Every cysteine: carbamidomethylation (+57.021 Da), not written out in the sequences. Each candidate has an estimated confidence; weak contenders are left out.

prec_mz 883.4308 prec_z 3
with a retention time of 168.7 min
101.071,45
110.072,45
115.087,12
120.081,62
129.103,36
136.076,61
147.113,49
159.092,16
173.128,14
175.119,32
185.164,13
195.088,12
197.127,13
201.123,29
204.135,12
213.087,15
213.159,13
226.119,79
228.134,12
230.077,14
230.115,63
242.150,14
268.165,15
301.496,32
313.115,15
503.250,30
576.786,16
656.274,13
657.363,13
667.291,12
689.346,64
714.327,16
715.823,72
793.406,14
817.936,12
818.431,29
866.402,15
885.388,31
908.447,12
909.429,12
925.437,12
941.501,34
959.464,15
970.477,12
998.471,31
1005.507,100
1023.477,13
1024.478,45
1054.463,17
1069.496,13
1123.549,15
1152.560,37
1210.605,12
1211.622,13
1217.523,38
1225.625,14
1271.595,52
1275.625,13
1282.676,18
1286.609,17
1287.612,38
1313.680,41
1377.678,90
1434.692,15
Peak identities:
- 175.119: y1 +R
- 908.447: y8
- 1005.507: y9 +P
- 503.250: y9^2+
- 1152.560: y10 +F
- 576.786: y10^2+
- 1377.678: y12 +PQ
- 689.346: y12^2+
- 195.088: b2 +GH
- 656.274: b6
- 885.388: b8 +TQ
- 998.471: b9 +I
- 1069.496: b10 +A
- 1271.595: b12 +TT
- 941.501: y9-CH4SO
- 1313.680: y12-CH4SO
- 1287.612: y23-NH3^2+
- 970.477: a9
- 101.071: Q immonium
- 110.072: H immonium
- 120.081: F immonium
- 159.092: W immonium
Peptide: GHSGW[+31.9898]VTQIATTPQFPDM[+15.9949]ILSASR (unlikely)
Observed mass: 2647.271 Da

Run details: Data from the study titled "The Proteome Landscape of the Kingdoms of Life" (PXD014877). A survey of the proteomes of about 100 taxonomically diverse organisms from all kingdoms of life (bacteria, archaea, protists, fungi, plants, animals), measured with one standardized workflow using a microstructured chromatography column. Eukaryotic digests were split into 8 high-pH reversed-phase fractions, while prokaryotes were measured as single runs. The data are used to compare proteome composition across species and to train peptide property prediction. Recorded for this sample: organism: Gallus gallus; fraction: high-pH fraction 7. The enzyme used for digestion was trypsin. The measurements used Q Exactive as the mass spectrometer and HCD for fragmentation.